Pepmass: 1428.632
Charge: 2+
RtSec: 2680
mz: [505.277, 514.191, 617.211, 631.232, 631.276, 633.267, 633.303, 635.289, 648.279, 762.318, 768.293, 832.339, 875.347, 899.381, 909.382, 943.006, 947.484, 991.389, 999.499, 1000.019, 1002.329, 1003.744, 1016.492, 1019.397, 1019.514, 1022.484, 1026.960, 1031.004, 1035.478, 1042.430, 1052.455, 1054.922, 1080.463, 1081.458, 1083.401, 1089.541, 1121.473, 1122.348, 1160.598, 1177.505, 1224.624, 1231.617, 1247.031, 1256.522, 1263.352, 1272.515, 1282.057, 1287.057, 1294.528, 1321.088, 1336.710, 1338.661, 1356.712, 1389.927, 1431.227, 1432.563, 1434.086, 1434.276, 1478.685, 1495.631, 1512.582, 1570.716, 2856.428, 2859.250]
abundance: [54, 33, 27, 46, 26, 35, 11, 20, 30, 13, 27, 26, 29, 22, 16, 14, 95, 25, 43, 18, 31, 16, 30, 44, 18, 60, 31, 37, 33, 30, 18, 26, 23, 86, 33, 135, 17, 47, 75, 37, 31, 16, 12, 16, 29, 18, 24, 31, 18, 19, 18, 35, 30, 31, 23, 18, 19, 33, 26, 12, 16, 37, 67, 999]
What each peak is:
b6	633.267
b7-H2O	762.318
b8	909.382
y8	947.484
a10	1052.455
b10	1080.463
y10	1089.541
y11	1160.598
b11	1177.505
y12	1231.617
Peptide: ISSSEEFEGNPMADMAAAASQEVELSR
Conf.: strong
Formula: C117H186N32O47S2
Share of listed intensity explained: 15%
Cleavages seen: 8 of 26
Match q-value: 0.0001
Protein match: TonB accessory protein exbB (exbB, A0A0H3CAE9)
Species: Caulobacter vibrioides
Residues the ladder does not order: I1-E6, F7-E8, G9-N10, M12-M15, S20-R27

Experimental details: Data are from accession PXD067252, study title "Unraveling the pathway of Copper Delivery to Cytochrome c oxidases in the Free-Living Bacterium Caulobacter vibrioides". The sample derives from Caulobacter vibrioides NA1000. The sample: strain: NA1000; material: whole cells. Digestion: trypsin. The peptides were measured on timsTOF Pro.